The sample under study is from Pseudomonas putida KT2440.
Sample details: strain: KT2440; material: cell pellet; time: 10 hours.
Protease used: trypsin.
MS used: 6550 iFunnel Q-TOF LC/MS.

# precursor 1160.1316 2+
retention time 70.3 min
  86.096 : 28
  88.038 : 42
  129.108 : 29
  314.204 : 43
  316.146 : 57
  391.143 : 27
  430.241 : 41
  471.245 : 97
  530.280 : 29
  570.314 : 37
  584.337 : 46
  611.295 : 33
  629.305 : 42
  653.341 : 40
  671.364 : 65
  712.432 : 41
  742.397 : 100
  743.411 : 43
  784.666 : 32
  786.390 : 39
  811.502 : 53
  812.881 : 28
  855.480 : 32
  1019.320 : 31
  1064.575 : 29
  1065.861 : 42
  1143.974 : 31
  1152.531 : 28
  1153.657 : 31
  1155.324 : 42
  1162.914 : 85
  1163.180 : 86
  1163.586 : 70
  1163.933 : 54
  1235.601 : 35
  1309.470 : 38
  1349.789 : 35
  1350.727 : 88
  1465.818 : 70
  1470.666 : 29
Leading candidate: TDVLELAIDPVGGDIVQLNLPK
P(correct): 90%
Other candidates: none in contention
Mods: none
Molecular formula: C104H175N25O34
Monoisotopic mass: 2318.2733 Da
Error: -10.6 ppm
Taxon: Pseudomonas putida
Observed mass: 2318.249 Da
What each peak is: {"712.432": "y6", "811.502": "y7", "1153.657": "y11", "1349.789": "y13", "316.146": "b3", "671.364": "b6", "742.397": "b7", "855.480": "b8", "653.341": "b6-H2O", "86.096": "imm. L/I", "88.038": "imm. D"}